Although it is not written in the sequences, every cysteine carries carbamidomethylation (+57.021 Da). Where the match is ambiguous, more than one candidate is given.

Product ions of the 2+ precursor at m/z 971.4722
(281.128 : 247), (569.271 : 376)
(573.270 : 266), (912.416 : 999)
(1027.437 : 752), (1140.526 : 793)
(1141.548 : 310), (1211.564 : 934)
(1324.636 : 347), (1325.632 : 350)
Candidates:
1. LNDGAFLALDGSAQYQMK | 90%
PTMs: none; Calculated monoisotopic mass: 1940.9302 Da; Precursor mass error: -0.2 ppm; Source protein: TIGR00266 family protein (IGS65_006225, A0AAX1K0N3); Location: 109-126; Measured neutral mass: 1940.930 Da; Residues the ladder does not order: L1-F6, G11-Q14, Y15-K18
Identified fragments: y4 at 569.271; y8 at 912.416; y9 +D at 1027.437; y10 +L at 1140.526; y11 +A at 1211.564; y12 +L at 1324.636; y12 M+1 at 1325.632

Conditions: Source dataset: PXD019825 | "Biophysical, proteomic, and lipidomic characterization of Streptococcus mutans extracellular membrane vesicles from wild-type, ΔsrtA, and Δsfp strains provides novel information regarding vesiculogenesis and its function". The sample comes from Streptococcus mutans serotype C. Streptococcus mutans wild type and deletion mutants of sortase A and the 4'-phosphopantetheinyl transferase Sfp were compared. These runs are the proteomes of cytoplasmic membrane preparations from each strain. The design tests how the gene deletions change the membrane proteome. Recorded for this sample: material: cytoplasmic membrane; medium: Terleckyj defined medium; genotype: sfp deletion. Digestion enzyme: trypsin. The instrument was Q Exactive HF.